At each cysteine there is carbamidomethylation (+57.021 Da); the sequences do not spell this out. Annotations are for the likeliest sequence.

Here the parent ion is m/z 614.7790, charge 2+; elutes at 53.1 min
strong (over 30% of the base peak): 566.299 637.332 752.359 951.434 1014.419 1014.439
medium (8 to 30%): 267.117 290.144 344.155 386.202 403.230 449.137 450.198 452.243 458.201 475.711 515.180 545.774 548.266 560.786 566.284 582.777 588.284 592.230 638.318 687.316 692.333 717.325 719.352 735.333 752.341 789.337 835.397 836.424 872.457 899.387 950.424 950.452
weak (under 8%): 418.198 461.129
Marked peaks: y2 +DR at 290.14 | y3 +L at 403.23 | y4 +Y at 566.30 | y5 +A at 637.33 | y6 +D at 752.36 | y7 +M(+15.99) at 899.39 | y7^2 at 450.20 | y8 +D at 1014.42 | b5 at 592.23 | y3-17 at 386.20 | y6-17 at 735.33 | y7-64 at 835.40 | y7-64^2 at 418.20 | y8-64 at 950.42 | precursor-64^2 at 582.78 | int DM(+15.99)DA at 449.14
Proposed sequence: TLDM(+15.99)DAYLDR
Posterior probability: 99%
Matched intensity: 51%
Bonds covered: 7 of 9
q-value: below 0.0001
Protein's organism: Schizosaccharomyces pombe
Measured neutral mass: 1227.543 Da

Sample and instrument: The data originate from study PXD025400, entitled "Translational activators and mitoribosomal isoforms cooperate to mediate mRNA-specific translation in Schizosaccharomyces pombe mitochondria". Sample source (organism): Schizosaccharomyces pombe 927. Sample details: material: mitochondria; extract: anti-cMyc immunoprecipitate. For digestion, trypsin was used. Mass spectrometer: timsTOF Pro.